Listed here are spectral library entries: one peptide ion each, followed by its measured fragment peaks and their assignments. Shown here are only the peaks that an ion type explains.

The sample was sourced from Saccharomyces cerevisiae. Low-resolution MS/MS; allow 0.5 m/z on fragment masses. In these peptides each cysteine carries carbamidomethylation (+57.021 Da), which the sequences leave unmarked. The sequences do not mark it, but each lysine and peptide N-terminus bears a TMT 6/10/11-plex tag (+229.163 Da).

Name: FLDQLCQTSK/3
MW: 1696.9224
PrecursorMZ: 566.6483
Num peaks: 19
346.79 70 y4++
376.13 350 y1
423.91 275 b5++
426.91 224 y5++
463.18 530 y2
464.25 96 y2 isotope
503.63 161 b6++
546.20 149 y3-H2O
560.67 602 prec-H2O+++
609.41 145 b8-H2O++
618.53 999 b8++
662.12 168 b9++
674.27 72 y4-H2O
692.27 121 y4
693.27 69 y4 isotope
733.31 159 b4
734.39 37 b4 isotope
846.32 265 b5
1006.34 68 b6
Est. probability: 0.99

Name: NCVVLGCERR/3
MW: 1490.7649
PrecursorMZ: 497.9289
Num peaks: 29
166.16 467 y2++
175.16 128 y1
314.13 43 y2-NH3
339.21 129 y5++
344.15 129 b1
395.79 251 y6++
460.18 56 y3
476.25 89 a2
504.22 526 b2
505.28 71 b2 isotope
575.02 172 y9++
586.19 107 b3-NH3
603.33 999 b3
604.41 138 b3 isotope
620.27 50 y4
659.30 874 b9++
660.20 961 y5-NH3
661.30 135 y5-NH3 isotope
677.22 215 y5
678.22 52 y5 isotope
702.38 900 b4
703.46 189 b4 isotope
790.37 109 y6
815.39 119 b5
816.38 42 b5 isotope
872.39 176 b6
873.45 54 b6 isotope
1161.41 531 b8
1162.55 290 b8 isotope
Est. probability: 0.99